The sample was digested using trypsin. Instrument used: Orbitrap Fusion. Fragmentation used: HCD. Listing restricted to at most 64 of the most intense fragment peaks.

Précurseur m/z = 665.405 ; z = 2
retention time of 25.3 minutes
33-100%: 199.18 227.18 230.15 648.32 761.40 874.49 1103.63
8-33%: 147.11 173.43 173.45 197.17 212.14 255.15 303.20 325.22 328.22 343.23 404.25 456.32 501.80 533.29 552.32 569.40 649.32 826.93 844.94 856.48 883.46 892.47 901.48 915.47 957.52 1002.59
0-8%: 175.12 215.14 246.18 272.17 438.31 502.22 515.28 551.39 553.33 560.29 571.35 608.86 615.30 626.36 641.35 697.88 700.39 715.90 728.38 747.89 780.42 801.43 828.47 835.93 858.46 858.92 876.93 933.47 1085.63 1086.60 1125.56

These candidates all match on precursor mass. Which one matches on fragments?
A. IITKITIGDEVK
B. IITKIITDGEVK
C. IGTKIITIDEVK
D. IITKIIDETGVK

D (IITKIIDETGVK). Matched b and y fragment ions: 13 for A, 14 for B, 3 for C and 17 for D.

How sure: 99%
Peak labels: 147.11 y1, 199.18 a2, 212.14 int(TK-H2O), 215.14 int(IT), 227.18 b2, 230.15 int(TK), 246.18 y2, 303.20 y3, 325.22 int(ITK-H2O), 328.22 b3, 343.23 int(ITK), 404.25 y4, 438.31 b4-H2O, 456.32 b4, 501.80 y9²⁺, 515.28 y5-H2O, 533.29 y5, 551.39 b5-H2O, 552.32 y10²⁺, 569.40 b5, 608.86 y11²⁺, 648.32 y6, 761.40 y7, 856.48 y8-H2O, 874.49 y8, 1002.59 y9, 1085.63 y10-H2O, 1086.60 y10-NH3, 1103.63 y10